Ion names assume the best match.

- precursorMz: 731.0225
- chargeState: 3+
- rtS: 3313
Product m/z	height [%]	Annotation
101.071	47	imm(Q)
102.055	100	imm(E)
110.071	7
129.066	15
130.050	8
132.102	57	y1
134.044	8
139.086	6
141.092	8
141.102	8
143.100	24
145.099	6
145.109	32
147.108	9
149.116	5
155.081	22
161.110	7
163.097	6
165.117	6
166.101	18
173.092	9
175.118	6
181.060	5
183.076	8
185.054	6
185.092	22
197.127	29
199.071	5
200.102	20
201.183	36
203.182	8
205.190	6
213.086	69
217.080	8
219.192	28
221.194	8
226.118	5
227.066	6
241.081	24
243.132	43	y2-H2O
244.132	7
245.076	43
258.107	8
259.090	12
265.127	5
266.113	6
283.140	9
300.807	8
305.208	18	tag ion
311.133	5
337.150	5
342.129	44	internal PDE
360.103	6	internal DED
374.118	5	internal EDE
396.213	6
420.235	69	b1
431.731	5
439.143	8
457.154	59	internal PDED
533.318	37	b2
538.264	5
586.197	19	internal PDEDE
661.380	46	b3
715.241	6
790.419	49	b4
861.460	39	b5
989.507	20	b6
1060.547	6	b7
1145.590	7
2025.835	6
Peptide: [iTRAQ8plex]-DLQEAQATALPDEDEEL
Posterior probability: 0.99
Other contenders: n/a
Modified residues: an iTRAQ 8-plex tag on the N-terminus; Formula: C85[13C]7H147N22[15N]O38; Theoretical neutral mass: 2190.0483 Da; Bond coverage: 8 of 16; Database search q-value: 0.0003; Species: Drosophila melanogaster; Precursor neutral mass: 2190.046 Da; Residues whose order the peaks leave open: T8-E16

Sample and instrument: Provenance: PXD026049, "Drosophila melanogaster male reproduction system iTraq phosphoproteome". Sampled organism(s): Drosophila melanogaster. Sample conditions: material: male reproductive system (testis, accessory gland, ejaculatory duct, ejaculatory bulb); extract: TiO2 phosphopeptide enrichment; mixed conditions: Wolbachia wMel-infected and uninfected males, 3 replicates each. Digestion protease: trypsin. Instrument: Q Exactive HF (fragmentation by HCD).